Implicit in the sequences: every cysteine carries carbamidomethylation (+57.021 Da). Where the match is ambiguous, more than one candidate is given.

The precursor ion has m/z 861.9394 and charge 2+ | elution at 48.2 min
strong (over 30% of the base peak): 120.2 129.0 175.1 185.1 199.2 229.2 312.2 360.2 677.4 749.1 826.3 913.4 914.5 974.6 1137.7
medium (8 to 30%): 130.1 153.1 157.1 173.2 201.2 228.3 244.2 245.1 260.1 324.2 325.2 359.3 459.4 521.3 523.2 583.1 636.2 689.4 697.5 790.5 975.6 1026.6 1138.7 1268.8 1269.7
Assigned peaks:
157.1 → y1-18
175.1 → y1
199.2 → a2
312.2 → y2
324.2 → b3
677.4 → y5
749.1 → y12^2
790.5 → y6
974.6 → y8
975.6 → y8 M+1
1137.7 → y9
1138.7 → y9 M+1
1268.8 → y10
1269.7 → y10 M+1
Peptide matches:
  ILPMMYLALSYDHR (near certain)
Mods: none
Error: +0.5 ppm
Bond coverage: 9 of 13
Source protein: Dihydrolipoyllysine-residue succinyltransferase component of 2-oxoglutarate dehydrogenase complex (sucB, P57389)
Observed mass: 1721.864 Da
Residues the ladder does not order: L7-A8, S10-D12

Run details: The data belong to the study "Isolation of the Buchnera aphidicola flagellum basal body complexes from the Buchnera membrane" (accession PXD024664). The sample was obtained from Buchnera aphidicola str. APS (Acyrthosiphon pisum). Tests a procedure to isolate flagellum basal body complexes from the membrane of the aphid endosymbiont Buchnera aphidicola. Samples were taken at five successive purification steps (lysate, pH 10, first spin, third spin, final pellet) and analysed by proteomics to follow the enrichment of flagellum-related proteins. The sample: strain: APS (symbiont of Acyrthosiphon pisum); material: Buchnera cells isolated from pea aphids; host: Acyrthosiphon pisum line LSR1, 4th instar. Proteolytic enzyme: trypsin. Mass spectrometer used: Orbitrap Fusion. Fragment masses are of low resolution, good to about 0.5 m/z.